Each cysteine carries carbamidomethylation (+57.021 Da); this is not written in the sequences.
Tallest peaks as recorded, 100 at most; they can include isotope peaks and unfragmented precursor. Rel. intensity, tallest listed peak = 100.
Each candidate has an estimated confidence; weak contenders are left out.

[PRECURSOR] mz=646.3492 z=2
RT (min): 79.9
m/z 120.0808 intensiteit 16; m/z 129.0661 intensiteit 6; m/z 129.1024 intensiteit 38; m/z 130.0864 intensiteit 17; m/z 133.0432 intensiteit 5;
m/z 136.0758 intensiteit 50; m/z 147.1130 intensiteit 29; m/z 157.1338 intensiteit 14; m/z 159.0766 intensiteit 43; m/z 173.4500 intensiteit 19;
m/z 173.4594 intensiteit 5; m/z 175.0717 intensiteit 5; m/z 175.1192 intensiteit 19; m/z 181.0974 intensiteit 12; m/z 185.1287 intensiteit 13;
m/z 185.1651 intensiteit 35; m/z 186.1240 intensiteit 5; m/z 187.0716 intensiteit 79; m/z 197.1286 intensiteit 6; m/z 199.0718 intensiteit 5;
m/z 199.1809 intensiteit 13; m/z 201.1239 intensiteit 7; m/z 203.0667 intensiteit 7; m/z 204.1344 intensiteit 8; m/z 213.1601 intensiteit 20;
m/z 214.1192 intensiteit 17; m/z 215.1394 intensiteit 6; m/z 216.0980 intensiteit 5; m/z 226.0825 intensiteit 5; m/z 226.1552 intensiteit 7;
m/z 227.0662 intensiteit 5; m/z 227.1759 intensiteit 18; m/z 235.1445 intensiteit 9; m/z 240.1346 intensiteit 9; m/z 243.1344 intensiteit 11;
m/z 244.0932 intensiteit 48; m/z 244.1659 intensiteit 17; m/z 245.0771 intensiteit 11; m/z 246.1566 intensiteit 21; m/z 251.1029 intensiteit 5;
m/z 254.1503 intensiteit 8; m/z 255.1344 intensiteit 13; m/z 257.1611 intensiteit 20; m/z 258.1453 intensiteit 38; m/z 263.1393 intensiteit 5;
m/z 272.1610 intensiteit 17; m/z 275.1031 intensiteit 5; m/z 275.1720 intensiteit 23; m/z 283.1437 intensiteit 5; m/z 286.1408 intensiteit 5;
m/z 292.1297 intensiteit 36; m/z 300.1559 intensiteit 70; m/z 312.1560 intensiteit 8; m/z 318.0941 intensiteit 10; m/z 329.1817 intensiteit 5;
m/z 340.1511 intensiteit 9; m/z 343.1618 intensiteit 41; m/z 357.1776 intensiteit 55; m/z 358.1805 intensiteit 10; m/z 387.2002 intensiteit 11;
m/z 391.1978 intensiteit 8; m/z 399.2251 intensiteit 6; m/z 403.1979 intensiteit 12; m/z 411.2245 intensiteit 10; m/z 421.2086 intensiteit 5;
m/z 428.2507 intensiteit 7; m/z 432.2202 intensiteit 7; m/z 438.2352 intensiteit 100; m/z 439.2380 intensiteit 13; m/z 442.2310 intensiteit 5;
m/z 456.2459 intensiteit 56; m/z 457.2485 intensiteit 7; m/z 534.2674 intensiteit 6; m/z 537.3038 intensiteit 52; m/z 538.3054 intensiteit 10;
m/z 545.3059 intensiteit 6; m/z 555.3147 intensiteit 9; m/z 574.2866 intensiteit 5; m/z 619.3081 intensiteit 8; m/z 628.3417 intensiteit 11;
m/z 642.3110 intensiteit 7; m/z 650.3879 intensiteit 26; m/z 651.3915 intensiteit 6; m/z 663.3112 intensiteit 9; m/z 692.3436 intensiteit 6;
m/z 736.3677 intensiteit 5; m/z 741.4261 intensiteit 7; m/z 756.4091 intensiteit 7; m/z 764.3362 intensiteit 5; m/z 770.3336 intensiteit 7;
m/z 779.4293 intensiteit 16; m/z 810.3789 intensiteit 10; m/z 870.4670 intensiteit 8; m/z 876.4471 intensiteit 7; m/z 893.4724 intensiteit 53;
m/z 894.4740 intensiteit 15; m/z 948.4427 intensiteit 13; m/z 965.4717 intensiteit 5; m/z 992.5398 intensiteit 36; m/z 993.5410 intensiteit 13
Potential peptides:
  DAIVNEIVYQK, probability 99%
Elemental formula: C58H94N14O19 | Calculated monoisotopic mass: 1290.6820 Da | Precursor mass error: +1.5 ppm | Explained intensity: 72% | Protein: Lipoprotein (HMPREF0397_0449, D5RB64) | Residues: 143-153 | Precursor neutral mass: 1290.684 Da | Order taken from the database: D1-A2
Assignments:
y3	438.2352
b2	187.0716
b3	300.1559
internal-IVNE	456.2459
internal-NEI	357.1776
y7	893.4724
y4	537.3038
imm. Y	136.0758
internal-NE	244.0932
a2	159.0766
internal-VNE	343.1618
y1-H2O	129.1024
y2-NH3	258.1453
y8	992.5398
internal-YQ	292.1297
internal-IV-CO	185.1651
y1	147.1130
y5	650.3879
y2	275.1720
y2-H2O	257.1611
internal-IV	213.1601
y1-NH3	130.0864
a3	272.1610
internal-VN	214.1192
y6	779.4293
y7 M+1	894.4740
internal-AI-CO	157.1338
y3 M+1	439.2380
internal-AI	185.1287
y8 M+1	993.5410
internal-EI	243.1344
y4 M+1	538.3054
internal-NEI M+1	358.1805
internal-VY-CO	235.1445
internal-VYQ	391.1978
y7-NH3	876.4471
internal-IVNE M+1	457.2485
b6	642.3110
y5 M+1	651.3915
b4	399.2251
internal-EI-CO	215.1394
internal-NE-H2O	226.0825
y3-NH3	421.2086
internal-NE-CO	216.0980
internal-VY	263.1393
internal-VN-CO	186.1240

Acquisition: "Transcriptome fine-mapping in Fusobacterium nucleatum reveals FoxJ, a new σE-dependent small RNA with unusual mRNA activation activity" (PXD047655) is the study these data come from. Species: Fusobacterium nucleatum subsp. nucleatum ATCC 23726. Sample details: strain: ATCC 23726; material: cells; genome: NZ_CP028109.1. Digestion enzyme: trypsin. These are HCD spectra acquired on Orbitrap Fusion.